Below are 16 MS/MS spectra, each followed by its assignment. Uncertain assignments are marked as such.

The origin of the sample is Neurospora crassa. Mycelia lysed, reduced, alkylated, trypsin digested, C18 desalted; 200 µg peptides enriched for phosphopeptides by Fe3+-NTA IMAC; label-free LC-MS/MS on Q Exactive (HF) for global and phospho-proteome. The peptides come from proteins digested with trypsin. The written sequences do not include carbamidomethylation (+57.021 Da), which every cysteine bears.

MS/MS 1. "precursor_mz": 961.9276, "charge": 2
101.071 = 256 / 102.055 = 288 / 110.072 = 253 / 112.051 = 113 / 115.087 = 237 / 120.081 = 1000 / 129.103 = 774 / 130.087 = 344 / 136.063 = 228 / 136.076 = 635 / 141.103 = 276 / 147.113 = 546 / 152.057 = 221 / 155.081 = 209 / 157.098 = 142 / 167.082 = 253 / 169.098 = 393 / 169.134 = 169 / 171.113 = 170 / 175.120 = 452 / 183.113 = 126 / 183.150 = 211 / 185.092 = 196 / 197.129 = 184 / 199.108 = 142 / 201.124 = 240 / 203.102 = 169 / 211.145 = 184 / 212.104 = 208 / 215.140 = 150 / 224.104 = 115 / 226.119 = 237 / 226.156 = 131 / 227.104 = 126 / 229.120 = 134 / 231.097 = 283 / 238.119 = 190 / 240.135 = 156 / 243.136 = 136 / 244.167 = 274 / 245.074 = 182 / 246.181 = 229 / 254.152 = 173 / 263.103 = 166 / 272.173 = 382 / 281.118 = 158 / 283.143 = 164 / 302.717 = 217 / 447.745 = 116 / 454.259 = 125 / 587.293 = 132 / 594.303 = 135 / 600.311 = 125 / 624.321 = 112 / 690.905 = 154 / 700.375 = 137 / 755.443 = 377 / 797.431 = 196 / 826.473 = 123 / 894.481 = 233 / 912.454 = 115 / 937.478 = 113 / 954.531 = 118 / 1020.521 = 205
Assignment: unassigned
Neutral mass: 1921.841 Da

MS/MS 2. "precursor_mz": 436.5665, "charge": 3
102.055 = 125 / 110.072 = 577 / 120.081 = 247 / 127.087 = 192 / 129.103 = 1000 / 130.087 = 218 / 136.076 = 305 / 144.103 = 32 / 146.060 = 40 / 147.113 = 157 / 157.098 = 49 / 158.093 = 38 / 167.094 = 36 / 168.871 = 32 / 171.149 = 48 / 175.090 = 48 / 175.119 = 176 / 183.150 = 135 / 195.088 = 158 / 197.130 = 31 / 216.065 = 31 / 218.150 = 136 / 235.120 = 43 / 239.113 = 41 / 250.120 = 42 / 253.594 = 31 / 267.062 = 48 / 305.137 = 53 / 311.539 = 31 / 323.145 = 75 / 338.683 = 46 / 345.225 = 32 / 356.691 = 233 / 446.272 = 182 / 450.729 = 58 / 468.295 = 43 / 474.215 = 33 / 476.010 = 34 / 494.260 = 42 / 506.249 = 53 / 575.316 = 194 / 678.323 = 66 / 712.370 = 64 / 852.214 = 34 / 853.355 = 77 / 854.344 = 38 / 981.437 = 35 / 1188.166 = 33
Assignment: KVVKEDDEFAK (highly likely, 90%)
From protein: Eukaryotic translation initiation factor 2 beta subunit (NCU04640, V5IMJ8) | Protein positions: 115-125 | Neutral mass: 1306.678 Da
Annotation: 147.113 (y1) | 218.150 (y2) | 494.260 (y4) | 853.355 (y7) | 981.437 (y8) | 129.103 (y1-H2O) | 130.087 (y1-NH3) | 102.055 (Imm-E) | 120.081 (Imm-F)

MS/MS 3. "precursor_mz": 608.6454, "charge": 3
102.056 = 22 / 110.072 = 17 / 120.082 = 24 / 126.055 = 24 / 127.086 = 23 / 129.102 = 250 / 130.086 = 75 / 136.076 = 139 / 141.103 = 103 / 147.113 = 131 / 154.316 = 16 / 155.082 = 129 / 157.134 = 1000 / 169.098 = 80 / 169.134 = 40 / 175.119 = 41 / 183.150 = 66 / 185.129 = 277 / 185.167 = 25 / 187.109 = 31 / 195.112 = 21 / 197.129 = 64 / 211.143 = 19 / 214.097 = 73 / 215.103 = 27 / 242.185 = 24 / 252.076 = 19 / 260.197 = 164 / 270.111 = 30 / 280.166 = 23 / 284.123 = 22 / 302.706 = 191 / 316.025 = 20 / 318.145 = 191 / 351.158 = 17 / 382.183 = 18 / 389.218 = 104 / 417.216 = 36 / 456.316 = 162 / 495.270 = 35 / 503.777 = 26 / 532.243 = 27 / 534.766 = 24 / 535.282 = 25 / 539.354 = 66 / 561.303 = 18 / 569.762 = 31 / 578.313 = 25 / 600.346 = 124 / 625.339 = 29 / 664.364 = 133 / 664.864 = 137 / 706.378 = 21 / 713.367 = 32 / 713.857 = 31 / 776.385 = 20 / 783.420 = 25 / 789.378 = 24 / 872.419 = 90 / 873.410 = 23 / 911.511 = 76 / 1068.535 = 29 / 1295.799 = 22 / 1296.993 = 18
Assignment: no reliable match
Neutral mass: 1822.914 Da

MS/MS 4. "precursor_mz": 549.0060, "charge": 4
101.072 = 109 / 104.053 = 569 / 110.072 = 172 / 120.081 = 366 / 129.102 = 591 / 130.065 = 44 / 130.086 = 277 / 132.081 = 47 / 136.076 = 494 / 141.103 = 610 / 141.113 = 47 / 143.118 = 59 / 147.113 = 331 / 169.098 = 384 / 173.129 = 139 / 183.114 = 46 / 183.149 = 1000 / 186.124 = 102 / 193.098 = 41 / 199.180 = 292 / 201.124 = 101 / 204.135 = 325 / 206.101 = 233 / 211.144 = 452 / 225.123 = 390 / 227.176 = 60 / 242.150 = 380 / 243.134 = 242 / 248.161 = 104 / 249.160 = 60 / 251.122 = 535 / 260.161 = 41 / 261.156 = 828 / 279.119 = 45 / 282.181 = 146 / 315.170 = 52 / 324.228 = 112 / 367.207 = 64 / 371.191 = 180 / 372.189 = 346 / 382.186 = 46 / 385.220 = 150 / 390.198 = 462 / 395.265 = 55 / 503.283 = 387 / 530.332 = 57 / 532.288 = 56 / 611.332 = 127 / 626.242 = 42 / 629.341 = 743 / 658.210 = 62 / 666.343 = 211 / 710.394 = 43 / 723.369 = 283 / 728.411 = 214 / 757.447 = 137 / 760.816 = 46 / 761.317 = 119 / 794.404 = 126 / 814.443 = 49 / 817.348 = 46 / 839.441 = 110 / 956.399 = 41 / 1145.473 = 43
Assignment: no peptide assigned
Neutral mass: 2191.995 Da

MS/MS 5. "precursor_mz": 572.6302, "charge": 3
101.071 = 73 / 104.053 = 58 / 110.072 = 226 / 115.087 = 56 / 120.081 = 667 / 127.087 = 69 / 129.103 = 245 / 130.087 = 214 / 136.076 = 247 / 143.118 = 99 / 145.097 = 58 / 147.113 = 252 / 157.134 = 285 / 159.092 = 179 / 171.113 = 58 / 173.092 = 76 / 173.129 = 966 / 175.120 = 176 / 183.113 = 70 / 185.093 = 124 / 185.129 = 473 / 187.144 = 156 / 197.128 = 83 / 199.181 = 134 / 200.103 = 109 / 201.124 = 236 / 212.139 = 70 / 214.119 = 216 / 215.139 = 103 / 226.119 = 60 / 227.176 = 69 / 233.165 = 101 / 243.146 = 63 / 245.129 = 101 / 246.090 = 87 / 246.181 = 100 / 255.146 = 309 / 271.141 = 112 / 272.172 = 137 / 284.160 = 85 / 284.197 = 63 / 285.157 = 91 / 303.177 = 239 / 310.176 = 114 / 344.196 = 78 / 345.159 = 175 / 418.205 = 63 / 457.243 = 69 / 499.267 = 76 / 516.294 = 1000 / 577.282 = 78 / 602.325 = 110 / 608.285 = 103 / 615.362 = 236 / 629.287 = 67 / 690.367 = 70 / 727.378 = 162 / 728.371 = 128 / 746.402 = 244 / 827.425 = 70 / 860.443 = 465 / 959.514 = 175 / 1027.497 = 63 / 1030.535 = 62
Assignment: not identified
Neutral mass: 1714.869 Da

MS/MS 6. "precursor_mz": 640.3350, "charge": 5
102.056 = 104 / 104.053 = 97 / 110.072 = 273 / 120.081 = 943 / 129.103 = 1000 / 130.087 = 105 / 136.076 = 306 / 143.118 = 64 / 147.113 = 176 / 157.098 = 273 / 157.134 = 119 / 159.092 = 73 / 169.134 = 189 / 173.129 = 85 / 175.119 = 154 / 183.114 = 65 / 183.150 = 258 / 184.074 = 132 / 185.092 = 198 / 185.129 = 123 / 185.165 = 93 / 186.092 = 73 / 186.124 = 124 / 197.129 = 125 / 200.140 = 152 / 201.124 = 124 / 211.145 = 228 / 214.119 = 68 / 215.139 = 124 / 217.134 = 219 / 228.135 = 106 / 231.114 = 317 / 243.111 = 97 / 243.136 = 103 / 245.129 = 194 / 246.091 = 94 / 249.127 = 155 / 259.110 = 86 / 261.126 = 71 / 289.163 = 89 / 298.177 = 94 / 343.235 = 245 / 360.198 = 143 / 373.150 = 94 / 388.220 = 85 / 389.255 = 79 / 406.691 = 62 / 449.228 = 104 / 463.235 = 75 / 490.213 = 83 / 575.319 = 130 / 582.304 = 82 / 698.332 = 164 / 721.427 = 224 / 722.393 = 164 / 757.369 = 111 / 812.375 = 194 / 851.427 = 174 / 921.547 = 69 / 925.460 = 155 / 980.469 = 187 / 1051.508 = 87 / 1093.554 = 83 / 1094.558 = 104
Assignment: unknown
Neutral mass: 3196.639 Da

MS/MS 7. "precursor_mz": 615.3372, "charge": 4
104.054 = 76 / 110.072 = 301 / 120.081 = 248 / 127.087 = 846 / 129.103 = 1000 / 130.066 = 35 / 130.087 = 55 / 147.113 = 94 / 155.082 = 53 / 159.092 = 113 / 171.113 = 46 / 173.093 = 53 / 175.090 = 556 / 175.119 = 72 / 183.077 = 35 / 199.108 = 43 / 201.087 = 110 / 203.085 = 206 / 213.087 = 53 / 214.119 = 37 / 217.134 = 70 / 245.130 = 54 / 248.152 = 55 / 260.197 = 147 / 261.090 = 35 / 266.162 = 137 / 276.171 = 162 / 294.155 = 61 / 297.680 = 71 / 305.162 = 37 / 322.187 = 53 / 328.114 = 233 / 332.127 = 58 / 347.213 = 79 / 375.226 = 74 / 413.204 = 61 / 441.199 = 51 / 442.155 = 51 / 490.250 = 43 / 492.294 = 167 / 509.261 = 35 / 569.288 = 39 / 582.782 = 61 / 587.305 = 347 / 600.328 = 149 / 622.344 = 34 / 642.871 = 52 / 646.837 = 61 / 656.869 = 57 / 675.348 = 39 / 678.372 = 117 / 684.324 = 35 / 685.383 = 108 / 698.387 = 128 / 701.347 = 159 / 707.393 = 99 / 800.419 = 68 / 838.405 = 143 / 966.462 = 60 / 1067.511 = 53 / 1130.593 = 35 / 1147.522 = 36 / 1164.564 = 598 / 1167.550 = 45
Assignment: HKGWIVNLGHGITPFVNPDDLK picked at isotope +1 (highly likely, 90%)
Neutral mass: 2457.320 Da (M+1 peak)
Annotation: 147.113 (y1) | 260.197 (y2) | 375.226 (y3) | 490.250 (y4) | 587.305 (y5) | 294.155 (y5 2+) | 701.347 (y6) | 800.419 (y7) | 266.162 (b2) | 509.261 (b4) | 622.344 (b5) | 600.328 (b11 2+) | 656.869 (b12 2+) | 707.393 (b13 2+) | 129.103 (y1-H2O) | 130.087 (y1-NH3) | 569.288 (y5-H2O) | 684.324 (y6-NH3) | 248.152 (b2-H2O) | 698.387 (b13-H2O 2+) | 328.114 (internal-PDD) | 441.199 (internal-PDDL) | 442.155 (internal-NPDD) | 110.072 (Imm-H) | 120.081 (Imm-F) | 159.092 (Imm-W)

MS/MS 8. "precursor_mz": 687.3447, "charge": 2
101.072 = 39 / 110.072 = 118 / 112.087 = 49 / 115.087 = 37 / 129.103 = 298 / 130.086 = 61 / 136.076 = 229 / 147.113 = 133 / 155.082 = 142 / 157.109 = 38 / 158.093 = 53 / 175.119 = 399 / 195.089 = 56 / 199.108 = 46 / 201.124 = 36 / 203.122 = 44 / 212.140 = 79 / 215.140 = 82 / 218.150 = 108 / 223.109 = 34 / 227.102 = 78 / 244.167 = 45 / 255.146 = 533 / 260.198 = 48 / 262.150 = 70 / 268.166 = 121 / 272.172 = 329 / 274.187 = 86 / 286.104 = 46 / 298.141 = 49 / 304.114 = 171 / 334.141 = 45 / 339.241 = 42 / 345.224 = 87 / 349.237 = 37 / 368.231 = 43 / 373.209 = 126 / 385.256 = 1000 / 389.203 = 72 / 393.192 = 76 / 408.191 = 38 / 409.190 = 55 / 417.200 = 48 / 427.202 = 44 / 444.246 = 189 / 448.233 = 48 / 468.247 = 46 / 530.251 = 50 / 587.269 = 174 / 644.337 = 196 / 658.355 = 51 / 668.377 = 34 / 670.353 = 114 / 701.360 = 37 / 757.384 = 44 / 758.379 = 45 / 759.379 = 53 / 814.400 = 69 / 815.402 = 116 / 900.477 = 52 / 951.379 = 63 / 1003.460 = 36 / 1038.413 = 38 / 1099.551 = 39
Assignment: EIKDSLEDPEAK (highly likely, 85%)
From protein: Nuclear segregation protein (NCU05304, Q7S8Z6) | Protein positions: 183-194 | Neutral mass: 1372.675 Da
Annotation: 147.113 (y1) | 218.150 (y2) | 444.246 (y4) | 1003.460 (y9) | 129.103 (y1-H2O) | 130.086 (y1-NH3) | 201.124 (y2-NH3) | 468.247 (b4-H2O) | 215.140 (a2)

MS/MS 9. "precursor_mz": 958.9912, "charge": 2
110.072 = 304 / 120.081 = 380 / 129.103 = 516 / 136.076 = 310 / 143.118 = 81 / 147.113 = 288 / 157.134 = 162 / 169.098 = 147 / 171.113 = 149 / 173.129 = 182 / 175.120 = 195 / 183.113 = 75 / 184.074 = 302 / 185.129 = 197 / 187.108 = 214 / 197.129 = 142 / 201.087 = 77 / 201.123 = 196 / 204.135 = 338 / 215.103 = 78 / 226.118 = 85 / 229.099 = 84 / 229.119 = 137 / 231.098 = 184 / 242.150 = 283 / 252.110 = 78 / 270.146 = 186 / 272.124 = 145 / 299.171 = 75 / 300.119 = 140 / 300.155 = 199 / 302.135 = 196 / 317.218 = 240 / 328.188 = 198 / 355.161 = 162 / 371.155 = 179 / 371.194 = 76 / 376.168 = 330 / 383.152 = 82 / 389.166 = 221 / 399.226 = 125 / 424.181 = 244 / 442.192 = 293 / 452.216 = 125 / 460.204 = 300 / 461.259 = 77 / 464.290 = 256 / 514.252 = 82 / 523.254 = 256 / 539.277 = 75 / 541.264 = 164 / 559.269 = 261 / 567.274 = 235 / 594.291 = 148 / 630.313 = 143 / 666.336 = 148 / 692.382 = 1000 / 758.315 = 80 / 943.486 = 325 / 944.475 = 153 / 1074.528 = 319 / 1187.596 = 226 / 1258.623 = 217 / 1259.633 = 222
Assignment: no peptide assigned
Neutral mass: 1915.968 Da

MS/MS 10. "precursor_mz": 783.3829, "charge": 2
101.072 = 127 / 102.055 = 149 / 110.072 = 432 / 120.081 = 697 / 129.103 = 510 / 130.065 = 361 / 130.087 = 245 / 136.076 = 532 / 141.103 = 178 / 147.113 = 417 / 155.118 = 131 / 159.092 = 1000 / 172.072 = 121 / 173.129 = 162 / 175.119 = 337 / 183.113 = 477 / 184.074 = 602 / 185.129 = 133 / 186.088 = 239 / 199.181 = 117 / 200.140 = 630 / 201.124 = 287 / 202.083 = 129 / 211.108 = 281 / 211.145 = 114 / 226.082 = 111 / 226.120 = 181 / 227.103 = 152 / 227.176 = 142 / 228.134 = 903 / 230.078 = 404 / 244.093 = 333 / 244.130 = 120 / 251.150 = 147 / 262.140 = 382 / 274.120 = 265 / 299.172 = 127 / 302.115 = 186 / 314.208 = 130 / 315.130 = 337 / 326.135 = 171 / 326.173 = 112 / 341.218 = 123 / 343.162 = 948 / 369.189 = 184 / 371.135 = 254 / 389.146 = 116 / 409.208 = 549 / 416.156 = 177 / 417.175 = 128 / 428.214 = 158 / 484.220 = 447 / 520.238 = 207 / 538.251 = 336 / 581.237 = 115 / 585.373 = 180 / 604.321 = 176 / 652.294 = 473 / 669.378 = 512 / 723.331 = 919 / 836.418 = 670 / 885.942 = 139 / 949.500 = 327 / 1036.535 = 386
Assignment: no confident match
Neutral mass: 1564.751 Da

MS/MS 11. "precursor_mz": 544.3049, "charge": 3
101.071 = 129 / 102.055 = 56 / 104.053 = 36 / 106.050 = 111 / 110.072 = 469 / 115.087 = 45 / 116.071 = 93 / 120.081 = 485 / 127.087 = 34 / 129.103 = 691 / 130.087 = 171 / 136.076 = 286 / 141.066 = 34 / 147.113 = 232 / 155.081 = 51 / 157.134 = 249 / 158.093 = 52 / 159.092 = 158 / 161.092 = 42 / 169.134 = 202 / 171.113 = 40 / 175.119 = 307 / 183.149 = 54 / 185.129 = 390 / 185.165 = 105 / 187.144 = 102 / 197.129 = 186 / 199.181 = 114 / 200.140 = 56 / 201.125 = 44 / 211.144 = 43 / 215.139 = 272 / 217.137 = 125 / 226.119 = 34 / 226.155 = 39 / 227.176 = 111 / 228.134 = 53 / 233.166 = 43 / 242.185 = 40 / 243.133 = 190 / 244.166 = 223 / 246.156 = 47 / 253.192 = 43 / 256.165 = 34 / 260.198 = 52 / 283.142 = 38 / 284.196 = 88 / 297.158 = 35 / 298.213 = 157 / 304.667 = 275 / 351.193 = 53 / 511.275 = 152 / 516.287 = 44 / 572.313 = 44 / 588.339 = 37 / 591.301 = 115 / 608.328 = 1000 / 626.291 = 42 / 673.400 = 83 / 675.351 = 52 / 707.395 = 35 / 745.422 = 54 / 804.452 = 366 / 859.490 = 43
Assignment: LAILEADTPVPGAHAR (highly likely, 95%)
From protein: GMP synthase (NCU06311, Q7SAC0) | Protein positions: 14-29 | Neutral mass: 1629.893 Da
Annotation: 175.119 (y1) | 246.156 (y2) | 511.275 (y5) | 608.328 (y6) | 304.667 (y6 2+) | 707.395 (y7) | 804.452 (y8) | 185.129 (b2) | 298.213 (b3) | 158.093 (y1-NH3) | 591.301 (y6-NH3) | 157.134 (a2) | 226.119 (internal-PGA) | 102.055 (Imm-E) | 110.072 (Imm-H)

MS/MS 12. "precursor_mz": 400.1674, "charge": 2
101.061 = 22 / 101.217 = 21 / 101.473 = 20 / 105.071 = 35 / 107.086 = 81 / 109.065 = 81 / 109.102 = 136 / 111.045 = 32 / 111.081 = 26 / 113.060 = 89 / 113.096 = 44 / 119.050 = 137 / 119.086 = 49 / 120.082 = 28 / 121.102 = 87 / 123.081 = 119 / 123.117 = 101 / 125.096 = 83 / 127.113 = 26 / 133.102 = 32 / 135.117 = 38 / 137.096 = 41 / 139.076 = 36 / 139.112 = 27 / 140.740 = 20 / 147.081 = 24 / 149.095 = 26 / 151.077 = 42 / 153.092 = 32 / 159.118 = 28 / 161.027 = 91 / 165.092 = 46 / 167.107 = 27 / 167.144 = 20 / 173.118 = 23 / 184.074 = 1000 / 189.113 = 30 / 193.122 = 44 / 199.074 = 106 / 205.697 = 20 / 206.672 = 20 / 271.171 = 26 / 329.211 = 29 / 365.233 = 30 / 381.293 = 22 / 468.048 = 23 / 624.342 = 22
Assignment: no reliable match
Neutral mass: 798.320 Da

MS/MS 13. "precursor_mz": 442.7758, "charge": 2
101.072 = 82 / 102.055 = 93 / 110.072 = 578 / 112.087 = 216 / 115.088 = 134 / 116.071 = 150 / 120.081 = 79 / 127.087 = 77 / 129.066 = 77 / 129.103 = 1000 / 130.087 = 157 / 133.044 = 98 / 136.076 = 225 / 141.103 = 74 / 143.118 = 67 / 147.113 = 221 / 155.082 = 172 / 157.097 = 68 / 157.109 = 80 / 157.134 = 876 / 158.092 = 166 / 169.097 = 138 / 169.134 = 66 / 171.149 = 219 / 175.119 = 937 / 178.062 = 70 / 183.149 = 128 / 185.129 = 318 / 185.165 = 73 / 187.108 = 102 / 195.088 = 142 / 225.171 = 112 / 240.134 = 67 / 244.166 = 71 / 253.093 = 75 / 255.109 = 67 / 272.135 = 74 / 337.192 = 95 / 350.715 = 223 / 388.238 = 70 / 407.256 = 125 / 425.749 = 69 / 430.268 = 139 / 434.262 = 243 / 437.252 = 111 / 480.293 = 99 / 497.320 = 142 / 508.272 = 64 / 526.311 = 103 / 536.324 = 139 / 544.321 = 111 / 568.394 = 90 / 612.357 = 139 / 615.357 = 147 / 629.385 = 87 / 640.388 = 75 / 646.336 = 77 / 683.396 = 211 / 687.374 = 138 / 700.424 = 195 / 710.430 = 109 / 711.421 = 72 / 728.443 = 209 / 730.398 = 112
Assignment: RIGVAVNR (highly likely, 85%); or AIAGAIGRR (less likely, 10%)
From protein: Myosin-2 (NCU01440, V5INB2) | Protein positions: 638-645 | Neutral mass: 883.537 Da
Annotation for the leading candidate: 175.119 (y1) | 615.357 (y6) | 728.443 (y7) | 497.320 (b5) | 710.430 (b7) | 157.109 (y1-H2O) | 158.092 (y1-NH3) | 272.135 (y2-NH3) | 711.421 (y7-NH3) | 480.293 (b5-NH3) | 434.262 (parent-NH3 2+) | 112.087 (Imm-R-NH3)

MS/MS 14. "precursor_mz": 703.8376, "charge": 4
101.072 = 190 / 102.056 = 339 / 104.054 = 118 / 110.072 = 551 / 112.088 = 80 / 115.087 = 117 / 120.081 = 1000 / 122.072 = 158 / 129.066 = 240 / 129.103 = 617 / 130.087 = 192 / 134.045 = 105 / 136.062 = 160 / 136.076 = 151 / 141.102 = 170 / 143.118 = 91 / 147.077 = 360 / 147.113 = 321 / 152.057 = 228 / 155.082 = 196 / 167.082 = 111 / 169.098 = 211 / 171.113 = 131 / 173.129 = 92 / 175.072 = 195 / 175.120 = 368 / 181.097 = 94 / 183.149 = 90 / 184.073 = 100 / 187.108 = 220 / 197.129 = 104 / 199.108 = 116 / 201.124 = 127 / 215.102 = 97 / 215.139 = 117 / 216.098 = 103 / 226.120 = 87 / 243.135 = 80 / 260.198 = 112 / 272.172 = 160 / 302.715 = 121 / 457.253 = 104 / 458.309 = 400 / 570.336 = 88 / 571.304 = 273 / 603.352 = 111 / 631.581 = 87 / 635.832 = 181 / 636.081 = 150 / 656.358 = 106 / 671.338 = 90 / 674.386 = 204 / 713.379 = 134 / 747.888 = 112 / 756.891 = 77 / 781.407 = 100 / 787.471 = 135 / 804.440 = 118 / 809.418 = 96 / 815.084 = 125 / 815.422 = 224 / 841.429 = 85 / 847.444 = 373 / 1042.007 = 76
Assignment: SSPTERPHSQLS(ph)NGIPGREEDLGLR (about even, 40%); or SSPTERPHS(ph)QLSNGIPGREEDLGLR (less likely, 25%); or SSPT(ph)ERPHSQLSNGIPGREEDLGLR (less likely, 10%); or SS(ph)PTERPHSQLSNGIPGREEDLGLR (less likely, 5%)
From protein: Zn(2)-C6 fungal-type domain-containing protein (NCU01386, Q1K6Z9) | Protein positions: 177-201 | Neutral mass: 2811.321 Da
Annotation for the leading candidate: 175.120 (y1) | 458.309 (y4) | 571.304 (y10 2+) | 656.358 (y12 2+) | 713.379 (y13 2+) | 175.072 (b2) | 747.888 (y14-H3PO4 2+) | 804.440 (y15-H3PO4 2+) | 147.077 (a2) | 101.072 (Imm-Q) | 102.056 (Imm-E) | 110.072 (Imm-H) | 112.088 (Imm-R-NH3)

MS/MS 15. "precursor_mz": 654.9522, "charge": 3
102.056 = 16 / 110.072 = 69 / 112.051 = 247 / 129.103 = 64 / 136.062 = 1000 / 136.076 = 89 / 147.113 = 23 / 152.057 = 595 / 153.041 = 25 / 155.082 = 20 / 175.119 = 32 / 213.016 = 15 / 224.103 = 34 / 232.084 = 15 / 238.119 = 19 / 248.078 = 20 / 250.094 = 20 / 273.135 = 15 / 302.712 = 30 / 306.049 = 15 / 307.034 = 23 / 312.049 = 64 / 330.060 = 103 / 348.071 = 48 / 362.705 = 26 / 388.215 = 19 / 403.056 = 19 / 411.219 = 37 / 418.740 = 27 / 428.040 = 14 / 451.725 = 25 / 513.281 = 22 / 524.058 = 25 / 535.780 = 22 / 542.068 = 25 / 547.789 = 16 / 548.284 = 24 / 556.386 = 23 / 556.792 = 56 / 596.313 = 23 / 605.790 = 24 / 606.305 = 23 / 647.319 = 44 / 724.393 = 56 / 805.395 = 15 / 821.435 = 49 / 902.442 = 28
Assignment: none found
Neutral mass: 1961.835 Da

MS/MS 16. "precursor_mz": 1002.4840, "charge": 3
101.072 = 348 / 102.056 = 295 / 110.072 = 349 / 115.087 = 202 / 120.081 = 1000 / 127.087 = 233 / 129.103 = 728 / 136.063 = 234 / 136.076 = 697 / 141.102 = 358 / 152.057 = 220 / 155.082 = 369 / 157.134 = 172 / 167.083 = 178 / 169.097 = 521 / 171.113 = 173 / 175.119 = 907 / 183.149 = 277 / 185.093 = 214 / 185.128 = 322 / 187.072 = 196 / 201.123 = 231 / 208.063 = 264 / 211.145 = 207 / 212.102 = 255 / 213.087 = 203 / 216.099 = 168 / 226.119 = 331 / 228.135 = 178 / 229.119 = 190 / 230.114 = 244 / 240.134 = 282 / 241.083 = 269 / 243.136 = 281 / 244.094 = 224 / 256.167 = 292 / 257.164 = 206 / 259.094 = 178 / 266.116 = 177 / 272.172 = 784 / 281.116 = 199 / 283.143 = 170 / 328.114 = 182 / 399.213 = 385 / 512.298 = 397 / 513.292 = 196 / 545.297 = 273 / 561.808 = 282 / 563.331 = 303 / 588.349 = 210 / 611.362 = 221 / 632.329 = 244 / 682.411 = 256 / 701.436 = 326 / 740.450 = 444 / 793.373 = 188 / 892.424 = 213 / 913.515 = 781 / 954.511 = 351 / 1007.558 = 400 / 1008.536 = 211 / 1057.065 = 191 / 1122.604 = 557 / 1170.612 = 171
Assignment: no confident match
Neutral mass: 3004.430 Da